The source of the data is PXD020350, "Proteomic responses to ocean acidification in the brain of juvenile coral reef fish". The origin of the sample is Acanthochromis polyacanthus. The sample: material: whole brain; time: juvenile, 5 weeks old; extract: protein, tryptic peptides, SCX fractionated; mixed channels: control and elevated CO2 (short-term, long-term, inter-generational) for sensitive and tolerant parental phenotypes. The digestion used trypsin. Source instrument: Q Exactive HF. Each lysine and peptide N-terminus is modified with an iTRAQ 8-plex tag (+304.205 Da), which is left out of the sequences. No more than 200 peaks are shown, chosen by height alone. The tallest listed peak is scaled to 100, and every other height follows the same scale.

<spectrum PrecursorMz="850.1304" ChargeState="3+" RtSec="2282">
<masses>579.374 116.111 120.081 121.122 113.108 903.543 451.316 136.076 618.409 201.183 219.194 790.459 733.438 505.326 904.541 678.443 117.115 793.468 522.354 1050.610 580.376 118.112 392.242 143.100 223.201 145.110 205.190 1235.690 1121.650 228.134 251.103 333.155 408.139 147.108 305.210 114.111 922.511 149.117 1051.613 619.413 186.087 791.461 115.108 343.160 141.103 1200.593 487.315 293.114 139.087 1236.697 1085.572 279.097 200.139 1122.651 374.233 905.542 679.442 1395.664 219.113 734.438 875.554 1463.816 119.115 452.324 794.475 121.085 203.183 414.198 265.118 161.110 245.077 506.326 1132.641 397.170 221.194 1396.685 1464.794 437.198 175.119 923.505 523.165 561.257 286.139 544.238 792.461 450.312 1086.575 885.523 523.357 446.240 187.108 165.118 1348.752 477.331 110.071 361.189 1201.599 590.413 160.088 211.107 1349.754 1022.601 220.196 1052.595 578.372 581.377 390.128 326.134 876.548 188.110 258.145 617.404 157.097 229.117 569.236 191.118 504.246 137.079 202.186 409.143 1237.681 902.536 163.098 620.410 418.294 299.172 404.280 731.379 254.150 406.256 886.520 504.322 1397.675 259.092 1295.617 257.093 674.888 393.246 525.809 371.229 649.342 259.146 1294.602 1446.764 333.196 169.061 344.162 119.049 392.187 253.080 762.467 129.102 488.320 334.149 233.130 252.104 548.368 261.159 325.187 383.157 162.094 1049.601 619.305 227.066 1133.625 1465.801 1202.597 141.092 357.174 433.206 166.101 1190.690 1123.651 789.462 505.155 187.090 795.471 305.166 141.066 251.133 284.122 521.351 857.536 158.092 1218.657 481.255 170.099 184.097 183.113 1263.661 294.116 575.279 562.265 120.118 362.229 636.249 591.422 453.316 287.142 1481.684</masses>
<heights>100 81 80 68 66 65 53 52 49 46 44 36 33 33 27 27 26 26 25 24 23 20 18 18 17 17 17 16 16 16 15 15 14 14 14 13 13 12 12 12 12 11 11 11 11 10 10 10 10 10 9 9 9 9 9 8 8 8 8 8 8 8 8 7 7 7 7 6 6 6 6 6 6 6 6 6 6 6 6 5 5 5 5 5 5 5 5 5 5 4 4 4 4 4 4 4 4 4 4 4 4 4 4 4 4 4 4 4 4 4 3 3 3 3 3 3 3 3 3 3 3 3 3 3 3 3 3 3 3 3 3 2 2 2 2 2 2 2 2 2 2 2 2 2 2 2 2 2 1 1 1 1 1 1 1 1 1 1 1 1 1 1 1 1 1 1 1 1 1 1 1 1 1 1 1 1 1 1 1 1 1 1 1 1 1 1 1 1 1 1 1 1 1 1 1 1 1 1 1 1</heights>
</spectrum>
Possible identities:
1) SIIN(deam)GIFANLDYEDVGAK, 0.99
Theoretical neutral mass: 2547.3682 Da
Precursor mass error: +0.5 ppm
Explained intensity: 69%
Cleavages seen: 17 of 17
Organism: Acanthochromis polyacanthus
Annotation: 113.11 [reporter ion], 114.11 [reporter ion], 115.11 [reporter ion], 116.11 [reporter ion], 117.12 [reporter ion], 118.11 [reporter ion], 119.12 [reporter ion], 120.12 [reporter ion], 121.12 [reporter ion], 129.10 [int. VG-CO], 136.08 [immonium Y], 137.08 [immonium Y 13C], 157.10 [int. VG], 158.09 [int. AN-CO], 186.09 [int. AN], 187.09 [int. AN 13C], 191.12 [int. FA-CO], 200.14 [int. NL-CO], 219.11 [int. FA], 227.07 [int. ED-H2O], 228.13 [int. NL], 229.12 [int. IN(deam)], 245.08 [int. ED], 251.10 [int. DY-CO], 252.10 [int. DY-CO 13C], 261.16 [int. IF], 265.12 [int. YE-CO], 279.10 [int. DY], 286.14 [int. IN(deam)G], 287.14 [int. IN(deam)G 13C], 293.11 [int. YE], 294.12 [int. YE 13C], 299.17 [int. ANL], 305.21 [cleaved tag], 333.16 [int. FAN], 343.16 [int. NLD], 344.16 [int. NLD 13C], 390.13 [int. DYE-H2O], 392.24 [b1], 393.25 [b1 13C], 408.14 [int. DYE], 409.14 [int. DYE 13C], 414.20 [int. ANLD], 433.21 [int. N(deam)GIF], 446.24 [int. IFAN], 451.32 [y1], 477.33 [a2], 487.32 [b2-H2O], 488.32 [b2-H2O 13C], 505.33 [b2], 506.33 [b2 13C], 522.35 [y2], 523.17 [int. DYED], 523.36 [y2 13C], 579.37 [y3], 580.38 [y3 13C], 581.38 [y3 13C2], 590.41 [a3], 618.41 [b3], 619.41 [b3 13C], 678.44 [y4], 679.44 [y4 13C], 733.44 [b4], 734.44 [b4 13C], 762.47 [a5], 790.46 [b5], 791.46 [b5 13C], 792.46 [b5 13C2], 793.47 [y5], 794.48 [y5 13C], 885.52 [b6-H2O], 886.52 [b6-H2O 13C], 903.54 [b6], 904.54 [b6 13C], 905.54 [b6 13C2], 922.51 [y6], 1050.61 [b7], 1051.61 [b7 13C], 1085.57 [y7], 1086.58 [y7 13C], 1121.65 [b8], 1122.65 [b8 13C], 1123.65 [b8 13C2], 1200.59 [y8], 1201.60 [y8 13C], 1202.60 [y8 13C2], 1218.66 [b9-NH3], 1235.69 [b9], 1236.70 [b9 13C], 1446.76 [b11-NH3]